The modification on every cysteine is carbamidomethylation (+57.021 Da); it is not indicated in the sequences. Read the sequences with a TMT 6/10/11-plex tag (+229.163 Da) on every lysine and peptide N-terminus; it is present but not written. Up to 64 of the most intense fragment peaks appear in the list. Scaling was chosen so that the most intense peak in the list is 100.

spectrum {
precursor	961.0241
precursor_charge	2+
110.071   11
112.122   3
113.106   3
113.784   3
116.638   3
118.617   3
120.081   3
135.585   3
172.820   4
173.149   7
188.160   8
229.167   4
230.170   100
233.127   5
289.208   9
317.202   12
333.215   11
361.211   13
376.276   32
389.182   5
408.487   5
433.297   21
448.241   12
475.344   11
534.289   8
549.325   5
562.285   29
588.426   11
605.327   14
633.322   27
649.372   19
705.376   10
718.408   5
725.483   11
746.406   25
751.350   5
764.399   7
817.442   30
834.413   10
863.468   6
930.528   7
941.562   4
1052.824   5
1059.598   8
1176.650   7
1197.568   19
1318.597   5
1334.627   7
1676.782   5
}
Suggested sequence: MSNALAIQVDSEGK, probability 0.99
Molecular formula: C76[13C]8H143N19[15N]2O27S | Error: -2.9 ppm | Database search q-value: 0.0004 | From protein: SNW domain-containing protein 1 (SNW1, Q13573) | Residues: 82-95 | Residues the ladder does not order: S11-E12
Annotation: 230.170: cleaved tag, 333.215: a1+, 361.211: b1+, 376.276: y1+, 433.297: y2+, 448.241: b2+, 534.289: a3+, 562.285: b3+, 605.327: a4+, 633.322: b4+, 649.372: y4+, 718.408: a5+, 746.406: b5+, 764.399: y5+, 817.442: b6+, 863.468: y6+, 930.528: b7+

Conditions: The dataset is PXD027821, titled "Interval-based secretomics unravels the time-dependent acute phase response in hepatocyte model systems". Source species: Homo sapiens. Experimental condition: material: secretome (cell culture supernatant). Cleaved with trypsin. Analysis was carried out on Q Exactive.